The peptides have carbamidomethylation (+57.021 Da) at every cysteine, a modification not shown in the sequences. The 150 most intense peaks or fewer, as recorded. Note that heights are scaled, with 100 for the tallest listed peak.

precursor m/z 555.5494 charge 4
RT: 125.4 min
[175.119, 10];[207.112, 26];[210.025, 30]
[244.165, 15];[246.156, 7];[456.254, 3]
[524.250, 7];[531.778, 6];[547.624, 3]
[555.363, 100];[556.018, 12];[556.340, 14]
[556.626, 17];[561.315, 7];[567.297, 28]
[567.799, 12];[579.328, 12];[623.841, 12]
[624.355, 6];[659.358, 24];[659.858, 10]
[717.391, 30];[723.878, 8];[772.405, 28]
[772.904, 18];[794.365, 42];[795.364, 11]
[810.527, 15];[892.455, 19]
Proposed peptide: QHISLPPEALATTEVRTEAR [very likely, 90%]
PTMs: none
Chemical formula: C95H159N29O32
Monoisotopic mass: 2218.1706 Da
Share of listed intensity explained: 35%
Bonds covered: 9 of 19
Peaks accounted for: 175.119 = y1 | 246.156 = y2 | 531.778 = y9²⁺ | 567.297 = y10²⁺ | 623.841 = y11²⁺ | 659.358 = y12²⁺ | 723.878 = y13²⁺ | 772.405 = y14²⁺ | 547.624 = y15³⁺ | 579.328 = b5 | 561.315 = b5-H2O | 567.799 = y10²⁺ 13C | 659.858 = y12²⁺ 13C | 772.904 = y14²⁺ 13C

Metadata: The sample is from Pseudomonas putida KT2440. Experimental condition: strain: PaW85 (KT2440 isogenic); material: whole cells; genotype: rluA deletion; medium: M9 glucose + casamino acids; time: mid-log phase. Digestion: trypsin. Spectra were acquired on LTQ Orbitrap XL.